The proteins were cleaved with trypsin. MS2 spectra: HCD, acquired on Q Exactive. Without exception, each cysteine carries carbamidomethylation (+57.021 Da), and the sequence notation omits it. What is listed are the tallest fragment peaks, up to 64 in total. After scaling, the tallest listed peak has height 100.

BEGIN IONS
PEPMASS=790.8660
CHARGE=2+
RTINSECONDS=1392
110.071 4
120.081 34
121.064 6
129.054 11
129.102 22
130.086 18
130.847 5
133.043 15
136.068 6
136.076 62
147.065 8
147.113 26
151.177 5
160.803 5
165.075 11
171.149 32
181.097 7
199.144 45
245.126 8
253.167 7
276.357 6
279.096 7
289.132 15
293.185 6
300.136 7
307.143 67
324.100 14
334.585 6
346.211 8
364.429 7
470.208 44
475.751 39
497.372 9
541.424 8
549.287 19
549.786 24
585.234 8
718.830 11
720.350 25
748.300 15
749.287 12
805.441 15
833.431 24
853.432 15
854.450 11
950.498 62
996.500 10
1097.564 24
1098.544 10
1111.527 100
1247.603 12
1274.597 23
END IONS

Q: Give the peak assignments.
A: [(147.11, "y(1)"), (307.14, "y(2)"), (470.21, "y(3)"), (585.23, "y(4)"), (748.30, "y(5)"), (720.35, "b(6)"), (833.43, "b(7)"), (996.50, "b(8)"), (1111.53, "b(9)"), (1274.60, "b(10)"), (129.10, "y(1)-H2O"), (130.09, "y(1)-NH3"), (289.13, "y(2)-H2O"), (253.17, "b(2)-NH3"), (805.44, "a(7)"), (279.10, "internal YD"), (324.10, "internal YC"), (120.08, "F immonium"), (133.04, "C(cam) immonium"), (136.08, "Y immonium")]

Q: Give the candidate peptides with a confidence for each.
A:
- IRDGFMIYDYCK | 99%

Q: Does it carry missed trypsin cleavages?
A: 1 found, after R2.